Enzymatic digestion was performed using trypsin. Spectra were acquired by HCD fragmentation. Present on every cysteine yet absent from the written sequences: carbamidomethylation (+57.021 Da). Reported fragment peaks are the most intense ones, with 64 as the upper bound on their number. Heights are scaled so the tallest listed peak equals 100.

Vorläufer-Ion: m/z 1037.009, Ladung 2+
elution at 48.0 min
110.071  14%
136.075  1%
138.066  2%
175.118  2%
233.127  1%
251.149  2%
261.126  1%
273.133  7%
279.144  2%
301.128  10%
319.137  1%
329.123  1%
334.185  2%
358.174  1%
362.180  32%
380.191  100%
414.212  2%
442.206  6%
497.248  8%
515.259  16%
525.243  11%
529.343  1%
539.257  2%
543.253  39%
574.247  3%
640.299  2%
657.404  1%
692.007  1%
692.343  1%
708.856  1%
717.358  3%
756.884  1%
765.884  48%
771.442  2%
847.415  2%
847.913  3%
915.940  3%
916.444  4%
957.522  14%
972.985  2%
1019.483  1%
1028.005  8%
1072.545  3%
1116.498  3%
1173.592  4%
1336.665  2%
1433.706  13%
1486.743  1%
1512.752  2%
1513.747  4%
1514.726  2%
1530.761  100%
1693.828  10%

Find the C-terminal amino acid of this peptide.
Arginine, R.

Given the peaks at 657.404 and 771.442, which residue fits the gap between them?
The gap comes to 114.038. The residue that fits is asparagine (N), residue mass 114.043.

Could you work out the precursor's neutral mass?
Neutral mass: 2072.003 Da; formula: (m/z − 1.00728) × 2.

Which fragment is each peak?
175.118 (y1), 529.343 (y4), 657.404 (y5), 771.442 (y6), 957.522 (y7), 1072.545 (y8), 1173.592 (y9), 1336.665 (y10), 1433.706 (y11), 717.358 (y11²⁺), 1530.761 (y12), 765.884 (y12²⁺), 1693.828 (y13), 847.415 (y13²⁺), 915.940 (y14²⁺), 380.191 (b3), 543.253 (b4), 640.299 (b5), 1116.498 (b9), 1512.752 (y12-H2O), 1513.747 (y12-NH3), 756.884 (y12-H2O²⁺), 362.180 (b3-H2O), 525.243 (b4-H2O), 515.259 (a4), 1028.005 (precursor-H2O²⁺), 251.149 (internal-IH), 273.133 (internal-HY-CO), 301.128 (internal-HY), 358.174 (internal-YPP), 414.212 (internal-IHY), 574.247 (internal-PPYTD), 110.071 (imm. H), 136.075 (imm. Y), 847.913 (y13²⁺+i), 916.444 (y14²⁺+i)

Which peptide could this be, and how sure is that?
EIHYPPYTDWNQQLLR (confidence 99%)